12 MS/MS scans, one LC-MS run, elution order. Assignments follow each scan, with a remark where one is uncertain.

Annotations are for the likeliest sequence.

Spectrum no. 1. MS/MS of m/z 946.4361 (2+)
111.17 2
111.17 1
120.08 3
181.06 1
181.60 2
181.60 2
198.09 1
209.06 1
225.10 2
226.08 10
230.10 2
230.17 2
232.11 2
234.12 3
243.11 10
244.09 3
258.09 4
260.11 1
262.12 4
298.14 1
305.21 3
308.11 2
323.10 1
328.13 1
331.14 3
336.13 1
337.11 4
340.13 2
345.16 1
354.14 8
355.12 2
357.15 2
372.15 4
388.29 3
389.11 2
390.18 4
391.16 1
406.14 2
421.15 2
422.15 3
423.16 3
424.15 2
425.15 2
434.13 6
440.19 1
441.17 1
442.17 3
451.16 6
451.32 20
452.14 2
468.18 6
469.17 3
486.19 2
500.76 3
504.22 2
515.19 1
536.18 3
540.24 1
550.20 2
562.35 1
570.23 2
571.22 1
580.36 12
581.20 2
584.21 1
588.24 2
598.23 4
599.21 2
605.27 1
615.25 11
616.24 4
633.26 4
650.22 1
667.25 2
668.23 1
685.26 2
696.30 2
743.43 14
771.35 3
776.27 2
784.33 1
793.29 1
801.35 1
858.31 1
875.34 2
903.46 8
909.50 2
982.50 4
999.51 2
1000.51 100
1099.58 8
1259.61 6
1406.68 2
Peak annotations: 451.32 y1 +K[TMTpro]; 580.36 y2 +E; 743.43 y3 +Y; 903.46 y4 +C[Carbamidomethyl]; 1000.51 y5 +P; 1099.58 y6 +V; 1259.61 y7 +C[Carbamidomethyl]; 1406.68 y8 +F; 244.09 b2 +EN; 372.15 b3 +Q; 486.19 b4 +N; 633.26 b5 +F; 793.29 b6 +C[Carbamidomethyl]; 562.35 y2-H2O; 982.50 y5-H2O; 226.08 b2-H2O; 354.14 b3-H2O; 355.12 b3-NH3; 468.18 b4-H2O; 469.17 b4-NH3; 615.25 b5-H2O; 616.24 b5-NH3; 776.27 b6-NH3; 875.34 b7-NH3; 605.27 a5; 230.10 internal-PC[Carbamidomethyl]-CO; 232.11 internal-C[Carbamidomethyl]V-CO; 234.12 internal-NF-CO; 243.11 internal-NQ; 258.09 internal-PC[Carbamidomethyl]; 260.11 internal-C[Carbamidomethyl]V; 262.12 internal-NF; 308.11 internal-FC[Carbamidomethyl]; 357.15 internal-NQN; 390.18 internal-QNF; 421.15 internal-PC[Carbamidomethyl]Y; 422.15 internal-NFC[Carbamidomethyl]; 504.22 internal-NQNF; 550.20 internal-PC[Carbamidomethyl]YE; 120.08 Imm-F; 305.21 tag ion
Suggested sequence: ENQNFC[Carbamidomethyl]VPC[Carbamidomethyl]YEK[TMTpro], 0.99

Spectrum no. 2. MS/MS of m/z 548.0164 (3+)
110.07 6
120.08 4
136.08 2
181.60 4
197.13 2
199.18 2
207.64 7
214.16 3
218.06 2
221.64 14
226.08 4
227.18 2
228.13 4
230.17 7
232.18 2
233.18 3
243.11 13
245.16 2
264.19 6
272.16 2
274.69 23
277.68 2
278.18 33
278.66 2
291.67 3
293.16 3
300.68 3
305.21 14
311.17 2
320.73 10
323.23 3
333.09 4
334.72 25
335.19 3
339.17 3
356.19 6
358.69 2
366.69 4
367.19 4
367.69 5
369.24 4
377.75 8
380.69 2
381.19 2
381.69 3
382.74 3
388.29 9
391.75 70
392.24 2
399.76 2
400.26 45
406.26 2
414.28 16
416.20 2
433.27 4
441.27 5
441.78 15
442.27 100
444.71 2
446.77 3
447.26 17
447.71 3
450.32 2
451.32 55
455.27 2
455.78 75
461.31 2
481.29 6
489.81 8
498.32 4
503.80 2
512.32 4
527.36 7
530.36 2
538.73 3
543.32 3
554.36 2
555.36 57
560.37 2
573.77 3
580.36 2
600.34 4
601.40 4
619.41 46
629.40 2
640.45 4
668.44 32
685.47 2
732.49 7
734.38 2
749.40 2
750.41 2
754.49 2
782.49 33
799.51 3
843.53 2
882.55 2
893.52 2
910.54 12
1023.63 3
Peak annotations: 451.32 y1 +K[TMTpro]; 274.69 y2^2 +P; 619.41 y3 +A; 732.49 y4 +I; 442.27 b1 +[TMTpro]-H; 221.64 b1^2; 555.36 b2 +L; 278.18 b2^2; 668.44 b3 +L; 334.72 b3^2; 782.49 b4 +N; 391.75 b4^2; 910.54 b5 +Q; 455.78 b5^2; 1023.63 b6 +I; 512.32 b6^2; 530.36 y2-H2O; 601.40 y3-H2O; 843.53 y5-NH3; 382.74 b4-H2O^2; 893.52 b5-NH3; 446.77 b5-H2O^2; 447.26 b5-NH3^2; 503.80 b6-NH3^2; 414.28 a1; 527.36 a2; 640.45 a3; 754.49 a4; 882.55 a5; 199.18 internal-LL-CO; 227.18 internal-LL; 228.13 internal-LN; 243.11 internal-NQ; 356.19 internal-LNQ; 110.07 Imm-H; 305.21 tag ion
Suggested sequence: [TMTpro]-HLLNQIAPK[TMTpro], 0.99

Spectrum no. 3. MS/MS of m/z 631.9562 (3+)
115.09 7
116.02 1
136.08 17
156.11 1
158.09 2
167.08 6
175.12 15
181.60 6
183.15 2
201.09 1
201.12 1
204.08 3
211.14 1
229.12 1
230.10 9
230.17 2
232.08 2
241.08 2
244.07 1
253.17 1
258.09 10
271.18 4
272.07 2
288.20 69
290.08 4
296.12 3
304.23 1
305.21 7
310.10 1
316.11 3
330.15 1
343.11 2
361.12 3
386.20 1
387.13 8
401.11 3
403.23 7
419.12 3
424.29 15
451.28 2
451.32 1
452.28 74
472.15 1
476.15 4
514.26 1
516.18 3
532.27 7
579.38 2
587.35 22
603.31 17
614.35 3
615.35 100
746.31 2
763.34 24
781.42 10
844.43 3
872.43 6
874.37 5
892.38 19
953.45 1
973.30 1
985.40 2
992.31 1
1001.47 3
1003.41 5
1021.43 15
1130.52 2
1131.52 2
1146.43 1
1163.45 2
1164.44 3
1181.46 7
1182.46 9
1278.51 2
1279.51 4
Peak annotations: 175.12 y1 +R; 288.20 y2 +I; 403.23 y3 +D; 532.27 y4 +E; 603.31 y5 +A; 763.34 y6 +C[Carbamidomethyl]; 892.38 y7 +E; 1021.43 y8 +E; 1181.46 y9 +C[Carbamidomethyl]; 1278.51 y10 +P; 452.28 b1 +[TMTpro]-F; 615.35 b2 +Y; 872.43 b4 +PC[Carbamidomethyl]; 1001.47 b5 +E; 1130.52 b6 +E; 158.09 y1-NH3; 271.18 y2-NH3; 386.20 y3-NH3; 514.26 y4-H2O; 746.31 y6-NH3; 874.37 y7-H2O; 1003.41 y8-H2O; 1163.45 y9-H2O; 1164.44 y9-NH3; 424.29 a1; 587.35 a2; 844.43 a4; 201.09 internal-AE; 201.12 internal-DI-CO; 204.08 internal-C[Carbamidomethyl]A-CO; 229.12 internal-DI; 230.10 internal-PC[Carbamidomethyl]-CO; 232.08 internal-C[Carbamidomethyl]A; 258.09 internal-PC[Carbamidomethyl]; 272.07 internal-C[Carbamidomethyl]E-H2O; 290.08 internal-C[Carbamidomethyl]E; 316.11 internal-AED; 343.11 internal-EC[Carbamidomethyl]A-H2O; 361.12 internal-EC[Carbamidomethyl]A; 387.13 internal-PC[Carbamidomethyl]E; 401.11 internal-C[Carbamidomethyl]EE-H2O; 419.12 internal-C[Carbamidomethyl]EE; 476.15 internal-C[Carbamidomethyl]AED; 516.18 internal-PC[Carbamidomethyl]EE; 136.08 Imm-Y; 305.21 tag ion; 1131.52 b6 M+1; 1182.46 y9 M+1; 1279.51 y10 M+1
Suggested sequence: [TMTpro]-FYPC[Carbamidomethyl]EEC[Carbamidomethyl]AEDIR as its M+1 isotope, 0.99

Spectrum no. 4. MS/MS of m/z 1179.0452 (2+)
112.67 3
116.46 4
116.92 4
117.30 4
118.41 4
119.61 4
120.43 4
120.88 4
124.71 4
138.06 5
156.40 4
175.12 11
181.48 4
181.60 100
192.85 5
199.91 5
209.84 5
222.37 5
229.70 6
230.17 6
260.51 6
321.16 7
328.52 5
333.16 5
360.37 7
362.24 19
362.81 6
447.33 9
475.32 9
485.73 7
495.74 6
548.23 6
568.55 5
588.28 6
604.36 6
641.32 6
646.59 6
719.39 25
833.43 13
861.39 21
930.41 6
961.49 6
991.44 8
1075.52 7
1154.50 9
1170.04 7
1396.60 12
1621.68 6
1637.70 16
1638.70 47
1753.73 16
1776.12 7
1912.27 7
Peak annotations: 175.12 y1 +R; 588.28 y4 +SYY; 861.39 y6 +SW; 1637.70 y13; 362.24 b1 +[TMTpro]-G; 475.32 b2 +L; 604.36 b3 +E; 719.39 b4 +D; 833.43 b5 +N; 961.49 b6 +Q; 1075.52 b8 +GG; 321.16 y2-NH3; 447.33 a2; 1170.04 prec-NH3^2; 1638.70 y13 M+1
Suggested sequence: [TMTpro]-GLEDNQGGQYESWSYYR as its M+1 isotope, 0.98

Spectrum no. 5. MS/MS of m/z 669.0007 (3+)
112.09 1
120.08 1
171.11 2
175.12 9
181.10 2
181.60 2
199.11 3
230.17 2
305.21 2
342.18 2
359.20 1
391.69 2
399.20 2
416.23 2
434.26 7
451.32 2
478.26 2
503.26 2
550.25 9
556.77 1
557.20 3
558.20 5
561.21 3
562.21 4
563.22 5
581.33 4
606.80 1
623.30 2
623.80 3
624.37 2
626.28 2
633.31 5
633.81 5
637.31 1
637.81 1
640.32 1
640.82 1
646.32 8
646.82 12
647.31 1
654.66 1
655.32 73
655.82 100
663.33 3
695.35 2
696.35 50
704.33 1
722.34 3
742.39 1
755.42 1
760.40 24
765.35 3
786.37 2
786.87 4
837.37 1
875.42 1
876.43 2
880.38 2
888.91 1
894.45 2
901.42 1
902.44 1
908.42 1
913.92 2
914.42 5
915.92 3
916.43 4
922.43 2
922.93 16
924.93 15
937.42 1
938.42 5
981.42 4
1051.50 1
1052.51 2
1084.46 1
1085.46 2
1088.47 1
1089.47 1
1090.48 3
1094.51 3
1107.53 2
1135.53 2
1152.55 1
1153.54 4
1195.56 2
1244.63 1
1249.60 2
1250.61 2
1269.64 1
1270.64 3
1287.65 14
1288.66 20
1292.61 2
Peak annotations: 175.12 y1 +R; 359.20 y3 +PS; 416.23 y4 +G; 503.26 y5 +S; 760.40 y8 +GSL; 606.80 y12^2; 655.32 y13^2 +P; 786.37 y15^2 +FD; 434.26 b1 +[TMTpro]-E; 581.33 b2 +F; 696.35 b3 +D; 894.45 b5 +PT; 342.18 y3-NH3; 399.20 y4-NH3; 742.39 y8-H2O; 880.38 y9-NH3; 981.42 y10-NH3; 1094.51 y11-NH3; 1195.56 y12-NH3; 1292.61 y13-NH3; 646.32 y13-H2O^2; 704.33 y14-NH3^2; 876.43 b5-H2O; 663.33 prec-NH3^3; 171.11 internal-PT-CO; 181.10 internal-PT-H2O; 199.11 internal-PT; 550.25 internal-PTITD[Cation:Na]; 112.09 Imm-R-NH3; 120.08 Imm-F; 305.21 tag ion; 646.82 y13-H2O^2 M+1; 655.82 y13^2 M+1; 786.87 y15^2 M+1
Suggested sequence: [TMTpro]-EFDPTITDGSLSGPSR, carrying a sodium ion in place of a proton (+21.982 Da) at an undetermined site, 0.90

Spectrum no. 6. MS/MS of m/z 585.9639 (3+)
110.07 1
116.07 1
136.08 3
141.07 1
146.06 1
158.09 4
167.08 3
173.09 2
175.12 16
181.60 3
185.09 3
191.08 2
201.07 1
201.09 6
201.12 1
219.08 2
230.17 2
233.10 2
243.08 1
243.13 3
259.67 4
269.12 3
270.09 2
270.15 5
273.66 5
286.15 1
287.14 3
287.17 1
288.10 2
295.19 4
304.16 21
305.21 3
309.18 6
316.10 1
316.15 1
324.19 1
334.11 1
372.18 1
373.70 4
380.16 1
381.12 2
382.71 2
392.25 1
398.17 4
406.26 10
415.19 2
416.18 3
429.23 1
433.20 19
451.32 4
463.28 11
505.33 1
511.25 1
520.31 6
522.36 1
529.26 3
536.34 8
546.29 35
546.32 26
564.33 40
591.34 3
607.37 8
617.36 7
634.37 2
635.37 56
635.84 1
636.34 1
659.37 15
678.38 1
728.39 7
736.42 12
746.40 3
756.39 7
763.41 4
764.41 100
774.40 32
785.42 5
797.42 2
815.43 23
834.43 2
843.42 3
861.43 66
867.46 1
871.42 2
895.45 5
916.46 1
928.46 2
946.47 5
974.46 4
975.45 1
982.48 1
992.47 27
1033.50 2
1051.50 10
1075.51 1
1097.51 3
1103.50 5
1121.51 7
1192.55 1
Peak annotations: 175.12 y1 +R; 304.16 y2 +E; 433.20 y3 +E; 546.29 y4 +L; 659.37 y5 +I; 774.40 y6 +S[Formyl]; 861.43 y7 +S; 992.47 y8 +M; 1121.51 y9 +E; 1192.55 y10 +A; 406.26 b1 +[TMTpro]-T; 463.28 b2 +G; 564.33 b3 +T; 635.37 b4 +A; 764.41 b5 +E; 895.45 b6 +M; 982.48 b7 +S; 1097.51 b8 +S[Formyl]; 158.09 y1-NH3; 286.15 y2-H2O; 287.14 y2-NH3; 415.19 y3-H2O; 416.18 y3-NH3; 529.26 y4-NH3; 756.39 y6-H2O; 843.42 y7-H2O; 974.46 y8-H2O; 975.45 y8-NH3; 1103.50 y9-H2O; 546.32 b3-H2O; 617.36 b4-H2O; 746.40 b5-H2O; 536.34 a3; 607.37 a4; 736.42 a5; 867.46 a6; 173.09 internal-TA; 191.08 internal-MS-CO; 201.07 internal-MS-H2O; 201.09 internal-AE; 219.08 internal-MS; 243.13 internal-LE; 316.10 internal-MSS[Formyl]-H2O; 316.15 internal-SS[Formyl]I; 334.11 internal-MSS[Formyl]; 372.18 internal-LEE; 429.23 internal-SS[Formyl]IL; 305.21 tag ion
Suggested sequence: [TMTpro]-TGTAEMSS[Formyl]ILEER, 0.90

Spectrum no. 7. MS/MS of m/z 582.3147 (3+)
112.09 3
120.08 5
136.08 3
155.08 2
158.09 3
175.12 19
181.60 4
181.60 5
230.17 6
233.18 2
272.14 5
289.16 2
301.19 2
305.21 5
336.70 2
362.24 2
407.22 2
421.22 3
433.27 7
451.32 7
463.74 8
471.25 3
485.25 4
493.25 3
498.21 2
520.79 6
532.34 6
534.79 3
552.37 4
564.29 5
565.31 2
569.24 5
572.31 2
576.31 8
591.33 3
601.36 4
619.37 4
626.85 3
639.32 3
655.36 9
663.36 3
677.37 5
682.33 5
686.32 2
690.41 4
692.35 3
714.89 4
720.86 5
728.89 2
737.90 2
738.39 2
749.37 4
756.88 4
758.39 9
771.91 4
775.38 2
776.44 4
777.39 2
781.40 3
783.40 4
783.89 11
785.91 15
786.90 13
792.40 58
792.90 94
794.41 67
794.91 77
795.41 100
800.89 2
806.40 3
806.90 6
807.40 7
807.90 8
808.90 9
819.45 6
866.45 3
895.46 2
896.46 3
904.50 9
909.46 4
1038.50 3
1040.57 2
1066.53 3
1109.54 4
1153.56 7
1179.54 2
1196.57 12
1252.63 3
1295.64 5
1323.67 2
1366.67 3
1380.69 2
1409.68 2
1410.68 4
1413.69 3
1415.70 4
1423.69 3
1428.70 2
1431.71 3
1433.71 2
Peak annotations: 175.12 y1 +R; 289.16 y2 +N; 493.25 y4 +GF; 564.29 y5 +A; 677.37 y6 +I; 776.44 y7 +V; 904.50 y8 +Q; 692.35 y13^2; 362.24 b1 +[TMTpro]-G; 433.27 b2 +A; 532.34 b3 +V; 619.37 b4 +S; 690.41 b5 +A; 158.09 y1-NH3; 272.14 y2-NH3; 1038.50 y9-NH3; 1109.54 y10-NH3; 1196.57 y11-NH3; 1295.64 y12-NH3; 1366.67 y13-NH3; 601.36 b4-H2O; 576.31 prec-H2O^3; 112.09 Imm-R-NH3; 120.08 Imm-F; 305.21 tag ion
Suggested sequence: [TMTpro]-GAVSAEQVIAGFNR + a sodium ion in place of a proton (+21.982 Da) (site open), 0.90

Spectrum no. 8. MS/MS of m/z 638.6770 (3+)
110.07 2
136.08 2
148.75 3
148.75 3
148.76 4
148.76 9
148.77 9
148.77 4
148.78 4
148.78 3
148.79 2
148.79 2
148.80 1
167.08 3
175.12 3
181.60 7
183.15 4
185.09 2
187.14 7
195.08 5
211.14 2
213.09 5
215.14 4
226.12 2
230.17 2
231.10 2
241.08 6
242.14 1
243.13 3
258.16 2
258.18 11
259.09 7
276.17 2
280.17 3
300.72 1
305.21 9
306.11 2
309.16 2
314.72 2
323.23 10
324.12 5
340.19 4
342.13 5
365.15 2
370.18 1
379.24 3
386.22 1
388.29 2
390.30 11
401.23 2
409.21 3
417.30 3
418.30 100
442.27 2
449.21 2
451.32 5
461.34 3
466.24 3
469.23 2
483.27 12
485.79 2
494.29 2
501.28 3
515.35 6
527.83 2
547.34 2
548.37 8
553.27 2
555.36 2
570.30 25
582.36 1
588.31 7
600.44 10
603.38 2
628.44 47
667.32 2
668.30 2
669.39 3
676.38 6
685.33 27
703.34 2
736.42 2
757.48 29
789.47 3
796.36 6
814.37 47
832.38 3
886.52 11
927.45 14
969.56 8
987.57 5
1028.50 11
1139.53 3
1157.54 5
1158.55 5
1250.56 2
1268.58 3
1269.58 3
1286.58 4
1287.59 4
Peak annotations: none made
Suggested sequence: unassigned

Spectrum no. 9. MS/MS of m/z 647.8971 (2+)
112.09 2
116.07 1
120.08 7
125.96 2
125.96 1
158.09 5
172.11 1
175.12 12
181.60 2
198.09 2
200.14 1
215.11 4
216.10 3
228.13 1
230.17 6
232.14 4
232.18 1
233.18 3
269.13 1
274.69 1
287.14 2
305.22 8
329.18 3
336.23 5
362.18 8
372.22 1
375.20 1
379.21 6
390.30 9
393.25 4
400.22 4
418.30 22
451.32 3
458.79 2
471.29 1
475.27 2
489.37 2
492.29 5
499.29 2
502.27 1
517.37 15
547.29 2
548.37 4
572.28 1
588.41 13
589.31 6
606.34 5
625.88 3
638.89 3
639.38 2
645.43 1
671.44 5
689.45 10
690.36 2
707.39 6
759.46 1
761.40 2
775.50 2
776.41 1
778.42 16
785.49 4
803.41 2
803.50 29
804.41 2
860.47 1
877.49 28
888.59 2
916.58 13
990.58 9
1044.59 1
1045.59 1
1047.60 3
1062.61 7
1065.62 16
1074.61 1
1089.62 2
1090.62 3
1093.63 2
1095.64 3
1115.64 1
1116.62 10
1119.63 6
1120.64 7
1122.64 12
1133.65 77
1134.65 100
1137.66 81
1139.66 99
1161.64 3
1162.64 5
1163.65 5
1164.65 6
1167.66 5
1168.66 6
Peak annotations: 175.12 y1 +R; 232.14 y2 +G; 379.21 y3 +F; 492.29 y4 +L; 606.34 y5 +N; 707.39 y6 +T; 778.42 y7 +A; 877.49 y8 +V; 418.30 b1 +[TMTpro]-L; 517.37 b2 +V; 588.41 b3 +A; 689.45 b4 +T; 803.50 b5 +N; 916.58 b6 +L; 158.09 y1-NH3; 215.11 y2-NH3; 362.18 y3-NH3; 475.27 y4-NH3; 589.31 y5-NH3; 690.36 y6-NH3; 761.40 y7-NH3; 860.47 y8-NH3; 671.44 b4-H2O; 785.49 b5-H2O; 390.30 a1; 489.37 a2; 775.50 a5; 888.59 a6; 638.89 prec-H2O^2; 639.38 prec-NH3^2; 269.13 internal-ATN-H2O; 287.14 internal-ATN; 329.18 internal-TNL; 375.20 internal-NLF; 400.22 internal-ATNL; 112.09 Imm-R-NH3; 120.08 Imm-F; 305.22 tag ion
Suggested sequence: [TMTpro]-LVATNLFGR, 0.99

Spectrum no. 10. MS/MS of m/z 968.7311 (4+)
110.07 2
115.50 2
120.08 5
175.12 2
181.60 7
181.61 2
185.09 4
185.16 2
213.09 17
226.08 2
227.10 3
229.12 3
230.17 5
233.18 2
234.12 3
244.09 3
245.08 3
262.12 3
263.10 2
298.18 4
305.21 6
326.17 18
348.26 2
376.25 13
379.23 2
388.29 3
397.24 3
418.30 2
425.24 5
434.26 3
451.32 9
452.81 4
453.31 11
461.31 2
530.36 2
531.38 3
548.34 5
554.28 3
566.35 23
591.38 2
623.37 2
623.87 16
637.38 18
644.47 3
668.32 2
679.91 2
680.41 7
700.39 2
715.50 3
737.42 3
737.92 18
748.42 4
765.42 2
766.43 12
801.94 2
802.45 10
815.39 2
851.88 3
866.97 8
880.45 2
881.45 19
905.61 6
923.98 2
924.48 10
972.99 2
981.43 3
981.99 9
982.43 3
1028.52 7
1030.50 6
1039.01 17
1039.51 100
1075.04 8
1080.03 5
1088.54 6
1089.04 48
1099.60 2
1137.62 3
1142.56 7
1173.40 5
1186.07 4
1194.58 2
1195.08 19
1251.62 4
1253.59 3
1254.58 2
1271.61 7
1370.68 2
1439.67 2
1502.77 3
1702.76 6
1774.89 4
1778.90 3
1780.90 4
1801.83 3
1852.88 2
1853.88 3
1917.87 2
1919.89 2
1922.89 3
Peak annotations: 451.32 y1 +K[TMTpro]; 566.35 y2 +S[Formyl]; 637.38 y3 +A; 766.43 y4 +E; 881.45 y5 +D; 1028.52 y6 +F; 1142.56 y7 +N; 1271.61 y8 +E; 1370.68 y9 +V; 376.25 b1 +[TMTpro]-A; 905.61 b3 +PK[TMTpro]; 453.31 b3^2; 623.87 b6^2 +PED; 680.41 b7^2 +I; 737.92 b8^2 +D; 802.45 b9^2 +E; 866.97 b10^2 +E; 924.48 b11^2 +D; 981.99 b12^2 +D; 1039.51 b13^2 +D; 1089.04 b14^2 +V; 1195.08 b16^2 +PD; 1251.62 b17^2 +L; 548.34 y2-H2O; 748.42 y4-H2O; 1253.59 y8-H2O; 1254.58 y8-NH3; 972.99 b12-H2O^2; 1030.50 b13-H2O^2; 1080.03 b14-H2O^2; 1186.07 b16-H2O^2; 348.26 a1; 185.09 internal-PD-CO; 213.09 internal-PD; 226.08 internal-EN-H2O; 227.10 internal-PE; 229.12 internal-DI; 234.12 internal-NF-CO; 244.09 internal-EN; 245.08 internal-ED; 262.12 internal-NF; 263.10 internal-FD; 326.17 internal-PDL; 425.24 internal-VPDL; 530.36 internal-PK[TMTpro]; 554.28 internal-PDLVE; 668.32 internal-PDLVEN; 120.08 Imm-F; 305.21 tag ion
Suggested sequence: [TMTpro]-APK[TMTpro]PEDIDEEDDDVPDLVENFDEAS[Formyl]K[TMTpro], 0.90

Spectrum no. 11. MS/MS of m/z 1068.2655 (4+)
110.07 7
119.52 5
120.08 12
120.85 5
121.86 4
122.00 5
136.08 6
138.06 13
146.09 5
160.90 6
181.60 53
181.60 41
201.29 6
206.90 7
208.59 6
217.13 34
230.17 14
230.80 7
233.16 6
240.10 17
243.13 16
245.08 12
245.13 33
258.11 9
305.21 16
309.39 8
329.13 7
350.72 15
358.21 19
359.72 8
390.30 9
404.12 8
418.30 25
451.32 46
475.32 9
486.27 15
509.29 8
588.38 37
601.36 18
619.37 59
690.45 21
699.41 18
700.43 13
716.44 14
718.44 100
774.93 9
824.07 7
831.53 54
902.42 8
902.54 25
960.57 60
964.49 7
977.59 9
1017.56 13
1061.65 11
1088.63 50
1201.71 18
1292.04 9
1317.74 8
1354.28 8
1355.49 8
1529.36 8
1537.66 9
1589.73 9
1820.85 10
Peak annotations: 451.32 y1 +K[TMTpro]; 588.38 y2 +H; 716.44 y3 +Q; 902.54 y5 +SV; 1017.56 y6 +D; 509.29 y6^2; 1820.85 y13; 1292.04 y19^2; 418.30 b1 +[TMTpro]-L; 475.32 b2 +G; 619.37 b4 +GS; 718.44 b5 +V; 831.53 b6 +L; 960.57 b7 +E; 1088.63 b8 +Q; 1201.71 b9 +I; 699.41 y3-NH3; 902.42 y13-NH3^2; 601.36 b4-H2O; 700.43 b5-H2O; 390.30 a1; 690.45 a5; 217.13 internal-PF-CO; 240.10 internal-EQ-H2O; 243.13 internal-LE; 245.08 internal-ED; 245.13 internal-PF; 258.11 internal-EQ; 358.21 internal-IPF; 404.12 internal-NC[Carbamidomethyl]E; 486.27 internal-QIPF; 110.07 Imm-H; 120.08 Imm-F; 305.21 tag ion
Suggested sequence: [TMTpro]-LGGSVLEQIPFLQNC[Carbamidomethyl]EDEDSDEDDELDSVQHK[TMTpro] as its M+1 isotope, 0.90

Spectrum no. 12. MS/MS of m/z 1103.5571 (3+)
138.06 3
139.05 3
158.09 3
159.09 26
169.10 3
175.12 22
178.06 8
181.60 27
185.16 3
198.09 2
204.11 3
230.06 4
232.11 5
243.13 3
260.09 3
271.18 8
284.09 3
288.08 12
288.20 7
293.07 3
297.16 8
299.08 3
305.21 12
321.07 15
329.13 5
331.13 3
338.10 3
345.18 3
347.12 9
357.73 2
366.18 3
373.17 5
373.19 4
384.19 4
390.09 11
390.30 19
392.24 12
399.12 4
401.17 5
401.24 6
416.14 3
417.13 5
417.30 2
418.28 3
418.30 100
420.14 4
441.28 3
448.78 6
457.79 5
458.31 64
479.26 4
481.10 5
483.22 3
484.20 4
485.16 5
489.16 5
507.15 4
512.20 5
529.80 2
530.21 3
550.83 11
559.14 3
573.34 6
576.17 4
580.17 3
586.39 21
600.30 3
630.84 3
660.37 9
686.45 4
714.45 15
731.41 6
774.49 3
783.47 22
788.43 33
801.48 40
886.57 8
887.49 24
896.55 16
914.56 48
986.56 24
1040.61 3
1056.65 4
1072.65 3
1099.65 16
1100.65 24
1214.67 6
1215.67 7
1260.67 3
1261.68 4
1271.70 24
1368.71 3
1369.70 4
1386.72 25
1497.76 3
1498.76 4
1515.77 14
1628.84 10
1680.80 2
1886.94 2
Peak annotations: 175.12 y1 +R; 288.20 y2 +I; 458.31 y4 +GI; 573.34 y5 +D; 660.37 y6 +S; 731.41 y7 +A; 788.43 y8 +G; 887.49 y9 +V; 986.56 y10 +V; 1099.65 y11 +I; 1214.67 y12 +D; 1271.70 y13 +G; 1386.72 y14 +N[Deamidated]; 1515.77 y15 +E; 1628.84 y16 +L; 418.30 b1 +[TMTpro]-L; 586.39 b3 +PA; 714.45 b4 +Q; 801.48 b5 +S; 914.56 b6 +I; 1100.65 b7 +W; 1260.67 b8 +C[Carbamidomethyl]; 158.09 y1-NH3; 271.18 y2-NH3; 441.28 y4-NH3; 1368.71 y14-H2O; 1369.70 y14-NH3; 1497.76 y15-H2O; 783.47 b5-H2O; 896.55 b6-H2O; 390.30 a1; 686.45 a4; 886.57 a6; 1072.65 a7; 169.10 internal-PA; 243.13 internal-LE; 260.09 internal-SDG; 288.08 internal-N[Deamidated]GD; 293.07 internal-C[Carbamidomethyl]C[Carbamidomethyl]-CO; 297.16 internal-PAQ; 321.07 internal-C[Carbamidomethyl]C[Carbamidomethyl]; 331.13 internal-GASD; 347.12 internal-WC[Carbamidomethyl]; 373.17 internal-SDGI; 373.19 internal-C[Carbamidomethyl]VL; 384.19 internal-PAQS; 401.17 internal-N[Deamidated]GDI; 417.13 internal-EN[Deamidated]GD; 420.14 internal-C[Carbamidomethyl]C[Carbamidomethyl]V; 481.10 internal-C[Carbamidomethyl]C[Carbamidomethyl]C[Carbamidomethyl]; 507.15 internal-WC[Carbamidomethyl]C[Carbamidomethyl]; 580.17 internal-C[Carbamidomethyl]C[Carbamidomethyl]C[Carbamidomethyl]V; 159.09 Imm-W; 305.21 tag ion; 1215.67 y12 M+1; 1261.68 b8 M+1; 1498.76 y15-H2O M+1
Suggested sequence: [TMTpro]-LPAQSIWC[Carbamidomethyl]C[Carbamidomethyl]C[Carbamidomethyl]VLEN[Deamidated]GDIVVGASDGIIR as its M+1 isotope, 0.90

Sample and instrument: The sample was sourced from Mus musculus. Experimental condition: multiplex: pooled TMTpro-16plex channels of mixed experimental conditions. Digest: trypsin. How were the spectra acquired? On Orbitrap Eclipse, using HCD.